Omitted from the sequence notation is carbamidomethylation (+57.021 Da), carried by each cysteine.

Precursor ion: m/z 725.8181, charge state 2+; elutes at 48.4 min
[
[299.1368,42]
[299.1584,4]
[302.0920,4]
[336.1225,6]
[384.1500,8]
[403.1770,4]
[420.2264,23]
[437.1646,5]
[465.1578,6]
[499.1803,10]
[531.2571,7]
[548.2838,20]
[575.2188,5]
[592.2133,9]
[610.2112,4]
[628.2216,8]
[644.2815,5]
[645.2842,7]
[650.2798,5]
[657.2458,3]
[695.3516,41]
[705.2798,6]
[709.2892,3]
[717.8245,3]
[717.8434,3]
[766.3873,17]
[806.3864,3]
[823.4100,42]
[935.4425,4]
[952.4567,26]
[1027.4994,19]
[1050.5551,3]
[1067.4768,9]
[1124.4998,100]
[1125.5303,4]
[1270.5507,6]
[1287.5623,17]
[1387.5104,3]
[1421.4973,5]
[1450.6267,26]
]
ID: YYGDEGAFQCLK
Chance of being right: 0.99
Alternatives: n/a
Modified residues: only the fixed ones
Monoisotopic mass: 1449.6235 Da
Precursor mass error: -1.3 ppm
Share of listed intensity explained: 79%
Bonds covered: 9 of 11
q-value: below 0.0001
Observed mass: 1449.622 Da
Fragment annotation: y10 at 1124.4998, y7 at 823.4100, a2 at 299.1368, y5 at 695.3516, y8 at 952.4567, parent at 1450.6267, y3 at 420.2264, y4 at 548.2838, y6 at 766.3873, y11 at 1287.5623, b4 at 499.1803, y9 at 1067.4768, b5 at 628.2216, b3 at 384.1500, y4-17 at 531.2571, int. YGDE at 465.1578, y11^2 at 644.2815, b5-18 at 610.2112, y7-17 at 806.3864

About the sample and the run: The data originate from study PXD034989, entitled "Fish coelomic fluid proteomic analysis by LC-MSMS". The study characterises the proteome of rainbow trout coelomic fluid and looks for proteins that explain why salmonid eggs stay viable after ovulation. Coelomic fluid from three salmonid species was compared with ovarian fluid from non-salmonid fishes. Rainbow trout coelomic fluid was also fractionated by gel filtration and anion exchange, and the fractions that preserved egg viability were analysed. The peptides come from proteins digested with trypsin. Source instrument: timsTOF Pro.